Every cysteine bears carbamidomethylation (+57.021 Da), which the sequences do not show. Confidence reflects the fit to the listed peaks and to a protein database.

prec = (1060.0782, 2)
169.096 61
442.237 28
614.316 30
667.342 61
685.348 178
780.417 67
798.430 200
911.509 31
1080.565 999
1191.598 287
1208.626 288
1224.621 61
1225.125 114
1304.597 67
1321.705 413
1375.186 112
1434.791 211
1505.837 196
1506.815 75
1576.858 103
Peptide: LTAEQAALLQPALDEISAHK
Confidence: highly likely, 90%
Modified residues: none | Formula: C93H155N25O31 | Monoisotopic mass: 2118.1321 Da | Cleavages seen: 7 of 19 | Measured neutral mass: 2118.142 Da
Ions assigned: 169.096 (internal PA) | 442.237 (y4+) | 614.316 (b6+) | 667.342 (b7-H2O+) | 685.348 (b7+) | 780.417 (b8-H2O+) | 798.430 (b8+) | 911.509 (b9+) | 1080.565 (y10+) | 1191.598 (y11-NH3+) | 1208.626 (y11+) | 1321.705 (y12+) | 1434.791 (y13+) | 1505.837 (y14+) | 1576.858 (y15+)

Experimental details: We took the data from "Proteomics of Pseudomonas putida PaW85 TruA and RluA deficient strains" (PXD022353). The sample under study is from Pseudomonas putida KT2440. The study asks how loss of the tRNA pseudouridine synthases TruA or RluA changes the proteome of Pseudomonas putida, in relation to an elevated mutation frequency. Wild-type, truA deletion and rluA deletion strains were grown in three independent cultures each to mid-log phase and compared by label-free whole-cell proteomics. Sample details: strain: PaW85 (KT2440 isogenic); material: whole cells; genotype: truA deletion; medium: M9 glucose + casamino acids; time: mid-log phase. Peptides were generated by digestion with trypsin. The mass spectrometer was LTQ Orbitrap XL.